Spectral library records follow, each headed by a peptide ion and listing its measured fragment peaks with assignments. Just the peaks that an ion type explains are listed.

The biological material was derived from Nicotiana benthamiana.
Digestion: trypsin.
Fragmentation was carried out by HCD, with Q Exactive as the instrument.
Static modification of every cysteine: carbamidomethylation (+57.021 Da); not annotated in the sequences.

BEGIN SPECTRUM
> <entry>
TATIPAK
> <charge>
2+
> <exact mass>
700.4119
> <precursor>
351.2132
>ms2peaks
155.081;2 "b2-H2O", 173.092;21 "b2", 200.139;2 "y2-H2O", 201.124;3 "y2-NH3", 218.150;16 "y2",
256.130;3 "b3-H2O", 256.164;2 "y5-H2O(2+)", 291.684;3 "y6-H2O(2+)", 297.192;4 "y3-H2O", 298.175;2 "y3-NH3",
315.202;100 "y3", 342.211;2 "precursor-H2O(2+)", 369.217;2 "b4-H2O", 428.289;6 "y4", 529.334;17 "y5",
582.363;3 "y6-H2O", 600.370;9 "y6"
END SPECTRUM
Chance of being right: 0.99

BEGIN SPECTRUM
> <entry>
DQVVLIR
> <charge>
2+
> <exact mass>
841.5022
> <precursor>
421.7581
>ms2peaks
175.119;57 "y1", 244.093;63 "b2", 288.203;32 "y2", 401.288;53 "y3", 500.356;80 "y4",
599.426;100 "y5"
END SPECTRUM
Chance of being right: 0.99

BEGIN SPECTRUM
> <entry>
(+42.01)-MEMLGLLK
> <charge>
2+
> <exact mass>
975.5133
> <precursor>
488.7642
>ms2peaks
171.112;8 "int. LG", 174.058;63 "b1", 217.136;4 "int. ML-CO", 227.175;3 "int. LL", 233.095;8 "int. EM-CO",
242.186;6 "y2-H2O", 245.132;6 "int. ML", 260.196;46 "y2", 261.089;10 "int. EM", 284.196;22 "int. LGL",
302.152;15 "int. MLG", 303.099;38 "b2", 373.281;15 "y3", 406.144;3 "a3", 415.237;9 "int. MLGL",
430.301;84 "y4", 431.195;10 "int. EMLG", 434.139;9 "b3", 543.385;62 "y5", 547.224;4 "b4",
604.250;4 "b5", 674.424;58 "y6", 785.453;24 "y7-H2O", 803.466;100 "y7"
END SPECTRUM
Chance of being right: 0.99

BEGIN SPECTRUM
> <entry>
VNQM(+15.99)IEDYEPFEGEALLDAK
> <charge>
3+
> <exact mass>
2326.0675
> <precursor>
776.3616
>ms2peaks
333.176;39 "y3", 342.173;19 "b3", 446.266;24 "y4", 595.310;47 "y11(2+)", 595.814;53 "y11(2+)+i",
602.296;42 "b5", 630.378;29 "y6", 816.452;100 "y8", 846.372;48 "b7", 927.468;41 "y9-H2O",
945.484;82 "y9", 1009.432;31 "b8", 1092.554;35 "y10", 1189.614;96 "y11"
END SPECTRUM
Chance of being right: 0.99

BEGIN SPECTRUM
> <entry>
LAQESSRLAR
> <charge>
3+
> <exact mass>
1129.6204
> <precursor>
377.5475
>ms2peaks
157.134;19 "a2", 158.092;2 "y1-NH3", 175.119;13 "y1", 185.129;8 "b2", 200.104;6 "int. AQ",
230.114;2 "int. QE-CO", 240.097;1 "int. QE-H2O", 246.156;4 "y2", 258.109;1 "int. QE", 301.690;2 "y5(2+)",
336.696;2 "y6-NH3(2+)", 345.207;18 "y6(2+)", 359.241;5 "y3", 400.723;4 "y7-H2O(2+)", 409.729;14 "y7(2+)",
464.753;9 "y8-H2O(2+)", 465.247;23 "y8-NH3(2+)", 473.758;60 "y8(2+)", 498.316;3 "y4-NH3", 500.272;4 "y9-H2O(2+)",
500.767;5 "y9-NH3(2+)", 509.277;100 "y9(2+)", 585.349;4 "y5-NH3", 672.380;9 "y6-NH3", 689.402;1 "y6",
755.371;1 "b7-NH3", 772.400;3 "b7", 801.423;10 "y7-NH3", 818.450;2 "y7"
END SPECTRUM
Chance of being right: 0.99